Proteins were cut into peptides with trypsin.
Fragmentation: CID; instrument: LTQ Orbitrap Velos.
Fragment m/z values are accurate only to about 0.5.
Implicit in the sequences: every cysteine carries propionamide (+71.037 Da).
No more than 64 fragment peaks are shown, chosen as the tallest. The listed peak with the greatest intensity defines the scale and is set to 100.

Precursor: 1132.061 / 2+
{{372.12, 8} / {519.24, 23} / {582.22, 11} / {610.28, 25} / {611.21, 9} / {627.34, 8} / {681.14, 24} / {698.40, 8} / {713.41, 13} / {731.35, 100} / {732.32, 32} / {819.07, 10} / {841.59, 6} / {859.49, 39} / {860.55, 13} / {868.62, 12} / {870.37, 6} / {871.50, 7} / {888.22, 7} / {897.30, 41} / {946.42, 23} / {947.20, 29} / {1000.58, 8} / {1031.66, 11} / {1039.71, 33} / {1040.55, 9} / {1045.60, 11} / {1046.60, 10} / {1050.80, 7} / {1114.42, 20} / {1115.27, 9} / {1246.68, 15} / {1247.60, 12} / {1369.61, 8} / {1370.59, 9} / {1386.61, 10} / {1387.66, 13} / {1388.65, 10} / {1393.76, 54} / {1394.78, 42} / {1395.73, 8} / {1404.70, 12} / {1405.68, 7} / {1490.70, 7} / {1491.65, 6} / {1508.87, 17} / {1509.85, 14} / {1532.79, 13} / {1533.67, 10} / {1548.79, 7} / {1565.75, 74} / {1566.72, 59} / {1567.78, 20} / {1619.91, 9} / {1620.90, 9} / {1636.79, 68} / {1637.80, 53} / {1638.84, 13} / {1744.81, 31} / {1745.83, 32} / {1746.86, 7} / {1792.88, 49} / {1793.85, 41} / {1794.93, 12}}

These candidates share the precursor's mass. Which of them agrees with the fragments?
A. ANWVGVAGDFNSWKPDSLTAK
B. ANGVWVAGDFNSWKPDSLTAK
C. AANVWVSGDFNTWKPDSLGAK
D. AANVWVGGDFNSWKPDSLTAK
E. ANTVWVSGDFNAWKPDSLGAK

A. Matched b and y ions by option: 22 for A, 18 for B, 0 for C, 13 for D and 1 for E.

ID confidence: secure, 99%
Peak labels:
* 372.12 = b3
* 519.24 = y5
* 610.28 = b6-NH3
* 611.21 = b6-NH3 13C
* 627.34 = b6
* 698.40 = b7
* 713.41 = y7-H2O
* 731.35 = y7
* 732.32 = y7 13C
* 819.07 = y15(2+)
* 841.59 = y8-H2O
* 859.49 = y8
* 860.55 = y8 13C
* 868.62 = y16(2+)
* 870.37 = b9
* 888.22 = y17-H2O(2+)
* 897.30 = y17(2+)
* 946.42 = y18(2+)
* 1000.58 = b10-NH3
* 1039.71 = y19(2+)
* 1045.60 = y9
* 1114.42 = b11-NH3
* 1115.27 = b11-NH3 13C
* 1246.68 = y11
* 1247.60 = y11 13C
* 1386.61 = b13-H2O
* 1387.66 = b13-NH3
* 1388.65 = b13-NH3 13C
* 1393.76 = y12
* 1394.78 = y12 13C
* 1404.70 = b13
* 1405.68 = b13 13C
* 1490.70 = y13-H2O
* 1508.87 = y13
* 1509.85 = y13 13C
* 1532.79 = b14
* 1533.67 = b14 13C
* 1548.79 = y14-NH3
* 1565.75 = y14
* 1566.72 = y14 13C
* 1636.79 = y15
* 1637.80 = y15 13C
* 1744.81 = b16
* 1745.83 = b16 13C
* 1792.88 = y17
* 1793.85 = y17 13C